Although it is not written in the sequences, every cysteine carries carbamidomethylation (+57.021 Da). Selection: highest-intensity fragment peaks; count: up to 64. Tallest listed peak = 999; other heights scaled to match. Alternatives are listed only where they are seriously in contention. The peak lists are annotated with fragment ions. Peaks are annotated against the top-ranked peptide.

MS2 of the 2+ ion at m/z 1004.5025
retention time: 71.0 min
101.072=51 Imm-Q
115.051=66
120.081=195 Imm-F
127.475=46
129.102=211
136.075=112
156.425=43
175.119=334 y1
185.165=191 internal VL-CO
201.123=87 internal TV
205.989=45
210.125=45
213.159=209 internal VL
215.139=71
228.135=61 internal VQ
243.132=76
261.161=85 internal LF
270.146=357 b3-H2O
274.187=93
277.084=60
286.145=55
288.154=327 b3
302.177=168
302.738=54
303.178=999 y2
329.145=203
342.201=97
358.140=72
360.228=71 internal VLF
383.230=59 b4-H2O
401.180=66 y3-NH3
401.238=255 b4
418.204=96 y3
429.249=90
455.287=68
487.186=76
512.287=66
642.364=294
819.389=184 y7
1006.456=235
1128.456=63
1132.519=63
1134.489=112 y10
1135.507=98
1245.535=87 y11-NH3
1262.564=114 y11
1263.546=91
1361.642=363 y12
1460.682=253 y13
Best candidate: TSVLFVVQEGESNTVDQR - almost certain, 99%
Molecular formula: C85H138N24O32
Theoretical neutral mass: 2006.9909 Da
Mass error: -0.2 ppm
Matched intensity: 63%
Bonds covered: 10 of 17
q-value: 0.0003
Organism: Phaeodactylum tricornutum
Precursor neutral mass: 2006.990 Da
Residues whose order the peaks leave open: T1-V3, E9-E11, S12-V15

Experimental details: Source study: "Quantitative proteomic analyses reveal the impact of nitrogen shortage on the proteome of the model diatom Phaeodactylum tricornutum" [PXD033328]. The origin of the sample is Phaeodactylum tricornutum. Sample conditions: strain: Pt1 CCMP2561; material: cells; time: 7 days. Digestion of the proteins employed trypsin. Acquisition: HCD on Q Exactive HF.